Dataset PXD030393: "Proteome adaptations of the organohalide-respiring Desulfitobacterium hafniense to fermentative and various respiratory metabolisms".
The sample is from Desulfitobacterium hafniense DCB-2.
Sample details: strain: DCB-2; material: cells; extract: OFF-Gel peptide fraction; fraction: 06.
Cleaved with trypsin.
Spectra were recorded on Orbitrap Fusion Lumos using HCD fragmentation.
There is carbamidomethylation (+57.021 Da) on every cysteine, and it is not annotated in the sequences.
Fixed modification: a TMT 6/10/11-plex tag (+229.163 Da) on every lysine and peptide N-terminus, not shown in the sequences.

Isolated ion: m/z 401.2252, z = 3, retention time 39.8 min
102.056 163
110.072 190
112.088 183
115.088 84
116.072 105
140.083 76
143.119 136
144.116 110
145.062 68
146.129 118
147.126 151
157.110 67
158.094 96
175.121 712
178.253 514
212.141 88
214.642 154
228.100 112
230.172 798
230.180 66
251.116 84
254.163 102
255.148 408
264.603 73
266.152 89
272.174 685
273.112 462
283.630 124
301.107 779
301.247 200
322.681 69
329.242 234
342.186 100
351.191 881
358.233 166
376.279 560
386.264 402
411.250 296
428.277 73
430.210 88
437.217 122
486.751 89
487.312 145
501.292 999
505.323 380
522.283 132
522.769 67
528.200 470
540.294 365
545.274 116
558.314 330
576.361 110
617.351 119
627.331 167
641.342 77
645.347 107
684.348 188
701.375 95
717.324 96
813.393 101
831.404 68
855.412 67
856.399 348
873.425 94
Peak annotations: 102.06 immonium E, 112.09 immonium R-NH3, 145.06 internal-GS, 157.11 y1-H2O, 158.09 y1-NH3, 175.12 y1, 214.64 y3++, 230.17 cleaved tag, 254.16 y2-H2O, 255.15 y2-NH3, 272.17 y2, 301.25 a1, 322.68 y5++, 329.24 b1, 342.19 y6-H2O++, 351.19 y6++, 386.26 b2, 411.25 y3-NH3, 428.28 y3, 430.21 internal-GSER, 437.22 y8++, 501.29 b3, 558.31 b4, 617.35 a5, 627.33 b5-H2O, 645.35 b5, 684.35 y6-NH3, 701.38 y6, 855.41 y8-H2O, 856.40 y8-NH3, 873.43 y8
Top hit: VGDGSERPR (99%)
Formula: C46[13C]4H85N16[15N]O17
Calculated monoisotopic mass: 1200.6414 Da
Intensity explained: 57%
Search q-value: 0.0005
Specificity: one end was not made by the enzyme